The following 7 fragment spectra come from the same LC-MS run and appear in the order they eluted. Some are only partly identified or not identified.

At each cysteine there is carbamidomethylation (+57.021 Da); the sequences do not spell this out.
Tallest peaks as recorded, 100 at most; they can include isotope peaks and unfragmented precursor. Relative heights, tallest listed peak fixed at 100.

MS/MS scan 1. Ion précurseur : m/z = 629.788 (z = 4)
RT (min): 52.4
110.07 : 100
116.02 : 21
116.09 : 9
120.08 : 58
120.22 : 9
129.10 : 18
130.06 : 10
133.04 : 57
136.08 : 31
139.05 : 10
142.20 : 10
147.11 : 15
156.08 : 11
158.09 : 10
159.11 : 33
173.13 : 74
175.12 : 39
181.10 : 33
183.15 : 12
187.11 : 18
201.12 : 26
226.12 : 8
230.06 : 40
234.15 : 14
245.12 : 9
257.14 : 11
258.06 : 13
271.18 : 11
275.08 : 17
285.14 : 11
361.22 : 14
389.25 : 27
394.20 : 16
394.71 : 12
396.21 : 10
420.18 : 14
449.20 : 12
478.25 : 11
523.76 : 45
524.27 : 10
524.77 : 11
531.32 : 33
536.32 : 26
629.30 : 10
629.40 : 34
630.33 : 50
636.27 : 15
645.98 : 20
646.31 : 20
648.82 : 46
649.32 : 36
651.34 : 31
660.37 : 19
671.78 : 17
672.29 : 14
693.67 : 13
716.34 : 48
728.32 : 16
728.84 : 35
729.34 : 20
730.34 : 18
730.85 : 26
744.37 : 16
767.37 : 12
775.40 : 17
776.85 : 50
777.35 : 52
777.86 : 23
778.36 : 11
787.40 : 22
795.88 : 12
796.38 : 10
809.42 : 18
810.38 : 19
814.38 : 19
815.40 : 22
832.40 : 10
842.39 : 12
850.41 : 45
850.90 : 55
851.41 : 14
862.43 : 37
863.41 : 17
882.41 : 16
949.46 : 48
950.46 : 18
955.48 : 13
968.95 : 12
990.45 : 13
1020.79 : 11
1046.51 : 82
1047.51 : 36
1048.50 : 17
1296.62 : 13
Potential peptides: {"CNTAAPM(+15.99)WLNGTHPSSDEGIVSR": "90%"}
Fragment annotation: 110.07 -> immonium H, 133.04 -> a1+, 158.09 -> y1-NH3+, 175.12 -> y1+, 245.12 -> y2-NH3+, 258.06 -> b2-NH3+, 275.08 -> b2+, 361.22 -> y3+, 523.76 -> y10++, 531.32 -> y5+, 660.37 -> y6+, 775.40 -> y7+, 862.43 -> y8+, 949.46 -> y9+, 950.46 -> y9+ isotope, 1046.51 -> y10+, 1047.51 -> y10+ isotope

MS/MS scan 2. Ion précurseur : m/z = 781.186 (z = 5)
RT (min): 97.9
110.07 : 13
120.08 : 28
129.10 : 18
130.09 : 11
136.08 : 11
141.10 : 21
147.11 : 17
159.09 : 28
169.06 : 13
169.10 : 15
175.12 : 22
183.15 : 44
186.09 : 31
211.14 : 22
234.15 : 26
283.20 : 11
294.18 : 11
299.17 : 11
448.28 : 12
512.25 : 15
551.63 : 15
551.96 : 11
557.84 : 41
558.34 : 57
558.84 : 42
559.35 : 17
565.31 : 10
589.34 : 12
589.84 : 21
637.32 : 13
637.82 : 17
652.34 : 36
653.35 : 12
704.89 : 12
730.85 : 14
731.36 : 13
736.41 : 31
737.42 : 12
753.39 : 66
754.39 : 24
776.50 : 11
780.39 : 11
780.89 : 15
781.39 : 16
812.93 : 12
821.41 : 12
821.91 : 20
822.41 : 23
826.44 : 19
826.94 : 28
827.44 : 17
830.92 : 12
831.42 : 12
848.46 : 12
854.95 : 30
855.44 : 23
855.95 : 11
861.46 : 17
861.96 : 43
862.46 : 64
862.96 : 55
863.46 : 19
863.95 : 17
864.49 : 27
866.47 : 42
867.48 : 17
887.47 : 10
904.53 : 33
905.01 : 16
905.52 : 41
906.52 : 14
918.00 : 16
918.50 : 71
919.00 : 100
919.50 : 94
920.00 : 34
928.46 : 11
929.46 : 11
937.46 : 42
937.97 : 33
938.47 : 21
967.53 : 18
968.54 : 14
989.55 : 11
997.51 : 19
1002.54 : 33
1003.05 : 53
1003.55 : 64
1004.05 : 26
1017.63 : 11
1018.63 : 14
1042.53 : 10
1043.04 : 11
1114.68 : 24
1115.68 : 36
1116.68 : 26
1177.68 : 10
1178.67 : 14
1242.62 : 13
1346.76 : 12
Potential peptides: {"REHSLIKPYQGVGSSSM(+15.99)PLWDFQGSTMLTSQYVR": "99%"}
Fragment annotation: 110.07 -> immonium H, 120.08 -> immonium F, 136.08 -> immonium Y, 159.09 -> immonium W, 175.12 -> y1+, 512.25 -> internal-PLWD, 565.31 -> y4+, 652.34 -> y5+, 653.35 -> y5+ isotope, 704.89 -> b12++, 736.41 -> b6+, 737.42 -> b6+ isotope, 753.39 -> y6+, 754.39 -> y6+ isotope, 848.46 -> y7-H2O+, 854.95 -> b16-H2O++, 855.44 -> b16-H2O++ isotope, 855.95 -> b16-H2O++ 2nd isotope, 866.47 -> y7+, 867.48 -> y7+ isotope, 928.46 -> b17-H2O++, 937.46 -> b17++, 937.97 -> b17++ isotope, 938.47 -> b17++ 2nd isotope, 997.51 -> y8+, 1042.53 -> b19++, 1043.04 -> b19++ isotope, 1242.62 -> y11+

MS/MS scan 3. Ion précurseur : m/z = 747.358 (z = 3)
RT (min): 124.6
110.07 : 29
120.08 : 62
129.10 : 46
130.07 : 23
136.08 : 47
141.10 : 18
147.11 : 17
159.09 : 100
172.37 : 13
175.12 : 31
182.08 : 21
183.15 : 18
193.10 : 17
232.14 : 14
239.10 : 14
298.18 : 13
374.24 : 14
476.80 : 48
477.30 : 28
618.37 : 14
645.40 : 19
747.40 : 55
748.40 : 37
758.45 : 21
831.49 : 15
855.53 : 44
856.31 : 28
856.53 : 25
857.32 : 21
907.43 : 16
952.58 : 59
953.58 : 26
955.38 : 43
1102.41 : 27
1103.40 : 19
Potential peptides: {"(-17.03)-QDFCHGQVM(+15.99)WPPLSALQVK": "90%"}
Fragment annotation: 110.07 -> immonium H, 120.08 -> immonium F, 129.10 -> y1-H2O+, 147.11 -> y1+, 159.09 -> immonium W, 298.18 -> internal-PLS, 374.24 -> y3+, 476.80 -> y9++, 477.30 -> y9++ isotope, 645.40 -> y6+, 855.53 -> y8+, 856.31 -> b7+, 856.53 -> y8+ isotope, 857.32 -> b7+ isotope, 952.58 -> y9+, 953.58 -> y9+ isotope, 955.38 -> b8+, 1102.41 -> b9+, 1103.40 -> b9+ isotope

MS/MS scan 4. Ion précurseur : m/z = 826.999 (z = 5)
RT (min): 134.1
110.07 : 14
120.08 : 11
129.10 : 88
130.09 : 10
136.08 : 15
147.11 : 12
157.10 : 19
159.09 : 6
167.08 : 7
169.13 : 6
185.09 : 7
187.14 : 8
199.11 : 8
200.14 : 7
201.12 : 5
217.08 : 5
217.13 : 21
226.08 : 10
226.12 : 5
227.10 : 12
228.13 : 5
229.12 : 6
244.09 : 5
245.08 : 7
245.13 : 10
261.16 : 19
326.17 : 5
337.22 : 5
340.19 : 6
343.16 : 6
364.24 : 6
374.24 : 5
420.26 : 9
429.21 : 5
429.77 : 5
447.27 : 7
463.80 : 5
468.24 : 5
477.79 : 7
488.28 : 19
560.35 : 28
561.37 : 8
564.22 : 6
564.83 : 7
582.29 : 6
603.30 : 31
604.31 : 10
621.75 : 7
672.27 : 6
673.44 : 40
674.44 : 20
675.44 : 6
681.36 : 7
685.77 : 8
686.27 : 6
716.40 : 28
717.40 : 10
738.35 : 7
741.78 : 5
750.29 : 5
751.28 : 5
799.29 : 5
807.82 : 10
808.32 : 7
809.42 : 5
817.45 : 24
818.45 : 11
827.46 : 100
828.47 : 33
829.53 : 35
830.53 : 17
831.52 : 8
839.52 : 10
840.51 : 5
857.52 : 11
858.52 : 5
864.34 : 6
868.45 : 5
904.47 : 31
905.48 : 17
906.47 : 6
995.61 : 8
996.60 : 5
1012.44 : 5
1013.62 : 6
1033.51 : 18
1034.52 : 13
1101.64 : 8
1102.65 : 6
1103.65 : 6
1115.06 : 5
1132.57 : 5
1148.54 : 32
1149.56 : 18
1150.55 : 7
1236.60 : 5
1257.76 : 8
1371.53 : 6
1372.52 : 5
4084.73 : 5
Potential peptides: {"GVPVLHLIPSPFPEVWHTM(+15.99)DDNEENLDESTIDNLNK": "90%"}
Fragment annotation: 110.07 -> immonium H, 120.08 -> immonium F, 129.10 -> a2+, 130.09 -> y1-NH3+, 147.11 -> y1+, 157.10 -> b2+, 159.09 -> immonium W, 167.08 -> internal-PS-H2O, 185.09 -> internal-PS, 199.11 -> internal-PE-CO, 200.14 -> internal-NL-CO, 201.12 -> internal-EV-CO, 217.08 -> internal-ES, 217.13 -> internal-PF-CO, 226.08 -> internal-NE-H2O, 227.10 -> internal-PE, 228.13 -> internal-NL, 229.12 -> internal-EV, 244.09 -> internal-NE, 245.08 -> internal-DE, 245.13 -> internal-PF, 261.16 -> y2+, 326.17 -> internal-PEV, 364.24 -> internal-LHL, 374.24 -> y3+, 429.21 -> internal-PSPF, 447.27 -> internal-PVLH, 463.80 -> b9++, 488.28 -> y4+, 560.35 -> internal-PVLHL, 603.30 -> y5+, 604.31 -> y5+ isotope, 673.44 -> internal-PVLHLI, 674.44 -> internal-PVLHLI isotope, 675.44 -> internal-PVLHLI 2nd isotope, 716.40 -> y6+, 717.40 -> y6+ isotope, 817.45 -> y7+, 818.45 -> y7+ isotope, 829.53 -> b8+, 904.47 -> y8+, 905.48 -> y8+ isotope, 906.47 -> y8+ 2nd isotope, 995.61 -> b10-H2O+, 996.60 -> b10-H2O+ isotope, 1013.62 -> b10+, 1033.51 -> y9+, 1034.52 -> y9+ isotope, 1148.54 -> y10+

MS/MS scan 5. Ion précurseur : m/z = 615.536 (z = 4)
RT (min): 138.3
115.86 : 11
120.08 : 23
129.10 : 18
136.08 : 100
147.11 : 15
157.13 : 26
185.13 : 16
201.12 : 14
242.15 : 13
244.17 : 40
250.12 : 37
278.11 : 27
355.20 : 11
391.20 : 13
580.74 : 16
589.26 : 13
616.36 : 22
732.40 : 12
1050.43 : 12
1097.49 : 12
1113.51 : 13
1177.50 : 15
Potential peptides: {"NYISQYSEIAIQMM(+15.99)MHMQPK": "35%", "NYISQYSEIAIQMMM(+15.99)HMQPK": "30%", "NYISQYSEIAIQM(+15.99)MMHMQPK": "15%", "NYISQYSEIAIQMMMHM(+15.99)QPK": "10%"}
Fragment annotation (best match): 129.10 -> y1-H2O+, 136.08 -> immonium Y, 147.11 -> y1+, 157.13 -> internal-IA-CO, 185.13 -> internal-IA, 201.12 -> internal-IS, 242.15 -> internal-IQ, 244.17 -> y2+, 250.12 -> a2+, 278.11 -> b2+, 355.20 -> y3-NH3+, 391.20 -> b3+, 580.74 -> y9-NH3++, 1113.51 -> y9-CH4SO+, 1177.50 -> y9+

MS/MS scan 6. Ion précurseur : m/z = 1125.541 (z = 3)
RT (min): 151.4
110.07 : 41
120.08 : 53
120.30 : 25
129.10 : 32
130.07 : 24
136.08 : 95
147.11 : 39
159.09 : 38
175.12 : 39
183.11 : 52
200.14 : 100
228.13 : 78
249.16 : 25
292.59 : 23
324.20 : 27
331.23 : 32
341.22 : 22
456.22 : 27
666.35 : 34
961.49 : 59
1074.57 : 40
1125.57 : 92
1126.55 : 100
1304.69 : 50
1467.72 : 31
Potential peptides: {"QVLDNLTM(+15.99)EKSDLEM(+15.99)QYETLQEELMALK": "90%"}
Fragment annotation: 129.10 -> y1-H2O+, 136.08 -> immonium Y, 147.11 -> y1+, 200.14 -> a2+, 228.13 -> b2+, 324.20 -> b3-NH3+, 331.23 -> y3+, 341.22 -> b3+, 666.35 -> b6-NH3+, 961.49 -> y8+, 1074.57 -> y9+, 1304.69 -> y11+, 1467.72 -> y12+

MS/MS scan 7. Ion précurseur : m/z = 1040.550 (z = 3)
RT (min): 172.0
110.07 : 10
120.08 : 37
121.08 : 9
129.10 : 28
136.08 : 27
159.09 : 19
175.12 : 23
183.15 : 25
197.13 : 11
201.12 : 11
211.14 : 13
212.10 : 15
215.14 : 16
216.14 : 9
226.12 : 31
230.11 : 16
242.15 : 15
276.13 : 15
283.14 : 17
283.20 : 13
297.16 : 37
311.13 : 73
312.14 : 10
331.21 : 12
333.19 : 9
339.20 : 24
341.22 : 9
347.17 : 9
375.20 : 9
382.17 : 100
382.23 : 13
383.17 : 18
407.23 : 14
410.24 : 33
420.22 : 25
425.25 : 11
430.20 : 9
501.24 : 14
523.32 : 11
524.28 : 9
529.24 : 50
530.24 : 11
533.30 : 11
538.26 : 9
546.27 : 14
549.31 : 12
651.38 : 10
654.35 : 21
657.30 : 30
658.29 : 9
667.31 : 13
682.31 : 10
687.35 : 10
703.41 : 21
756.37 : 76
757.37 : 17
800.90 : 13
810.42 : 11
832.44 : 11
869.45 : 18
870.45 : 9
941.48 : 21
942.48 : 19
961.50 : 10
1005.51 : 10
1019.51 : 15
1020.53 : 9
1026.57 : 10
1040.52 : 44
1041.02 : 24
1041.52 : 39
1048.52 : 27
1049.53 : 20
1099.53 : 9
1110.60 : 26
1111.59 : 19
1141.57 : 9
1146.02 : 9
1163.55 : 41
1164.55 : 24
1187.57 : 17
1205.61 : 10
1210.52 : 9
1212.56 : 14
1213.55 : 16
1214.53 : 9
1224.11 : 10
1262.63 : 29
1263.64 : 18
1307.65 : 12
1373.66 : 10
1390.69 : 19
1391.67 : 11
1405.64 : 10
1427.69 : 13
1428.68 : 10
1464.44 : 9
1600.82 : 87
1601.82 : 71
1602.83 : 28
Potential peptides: {"(-17.03)-QAGAAFQVLQLPQALPIQVDSEEGLLSTGR": "99%"}
Fragment annotation: 120.08 -> immonium F, 121.08 -> immonium F isotope, 175.12 -> y1+, 183.15 -> internal-LP-CO, 201.12 -> internal-LS, 211.14 -> internal-LP, 212.10 -> a3+, 226.12 -> internal-PQ, 242.15 -> internal-LQ, 276.13 -> internal-FQ, 283.14 -> a4+, 297.16 -> internal-PQA, 311.13 -> b4+, 312.14 -> b4+ isotope, 333.19 -> y3+, 339.20 -> internal-QLP, 341.22 -> internal-QVL, 347.17 -> internal-AFQ, 382.17 -> b5+, 383.17 -> b5+ isotope, 410.24 -> internal-LPQA, 420.22 -> y4+, 501.24 -> a6+, 529.24 -> b6+, 533.30 -> y5+, 657.30 -> b7+, 658.29 -> b7+ isotope, 703.41 -> y7+, 756.37 -> b8+, 757.37 -> b8+ isotope, 800.90 -> y15++, 832.44 -> y8+, 869.45 -> b9+, 870.45 -> b9+ isotope, 961.50 -> y9+, 1048.52 -> y10+, 1049.53 -> y10+ isotope, 1110.60 -> b11+, 1163.55 -> y11+, 1164.55 -> y11+ isotope, 1262.63 -> y12+, 1263.64 -> y12+ isotope, 1373.66 -> y13-NH3+, 1390.69 -> y13+, 1600.82 -> y15+, 1601.82 -> y15+ isotope, 1602.83 -> y15+ 2nd isotope

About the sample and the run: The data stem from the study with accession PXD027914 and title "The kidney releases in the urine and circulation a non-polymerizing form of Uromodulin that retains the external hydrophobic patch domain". The sample comes from Homo sapiens. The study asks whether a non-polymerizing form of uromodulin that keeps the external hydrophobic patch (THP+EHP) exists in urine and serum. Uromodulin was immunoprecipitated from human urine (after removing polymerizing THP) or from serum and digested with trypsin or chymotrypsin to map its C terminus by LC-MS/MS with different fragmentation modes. Conditions of this sample: material: urine; method: Orbitrap Exploris 480, FAIMS 3 compensation voltages, 180 min gradient. Enzyme used for proteolysis: trypsin. Fragmentation | HCD.